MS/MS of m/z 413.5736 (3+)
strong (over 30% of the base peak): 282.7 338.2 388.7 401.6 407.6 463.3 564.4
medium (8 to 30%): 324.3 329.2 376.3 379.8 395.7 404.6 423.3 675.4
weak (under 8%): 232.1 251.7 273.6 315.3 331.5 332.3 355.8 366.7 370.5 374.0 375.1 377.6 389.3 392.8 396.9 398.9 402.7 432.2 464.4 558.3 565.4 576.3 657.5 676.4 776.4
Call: HHLSTVTSK[+229.1629]
Conf.: 80%
Runners-up: [+229.1629]-MNTVTSK[+229.1629] (confidence 15%)
More than one sequence is compatible with the scan.
Observed mass: 1237.699 Da
Marked peaks (top candidate): 232.1 = y2++, 282.7 = y3++, 329.2 = b6-H2O++, 332.3 = y4++, 338.2 = b6++, 376.3 = y1, 379.8 = b7-H2O++, 388.7 = b7++, 407.6 = prec-H2O+++, 423.3 = b8-H2O++, 432.2 = b8++, 463.3 = y2, 464.4 = y2 iso1, 558.3 = b5-H2O, 564.4 = y3, 565.4 = y3 iso1, 576.3 = b5, 675.4 = b6, 676.4 = b6 iso1, 776.4 = b7

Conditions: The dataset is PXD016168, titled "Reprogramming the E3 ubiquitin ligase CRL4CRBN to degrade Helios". Sample from Homo sapiens. Peptides were produced with trypsin as the protease. The instrument was Orbitrap Fusion Lumos, and the fragmentation method was CID. Fragment masses are of low resolution, good to about 0.5 m/z.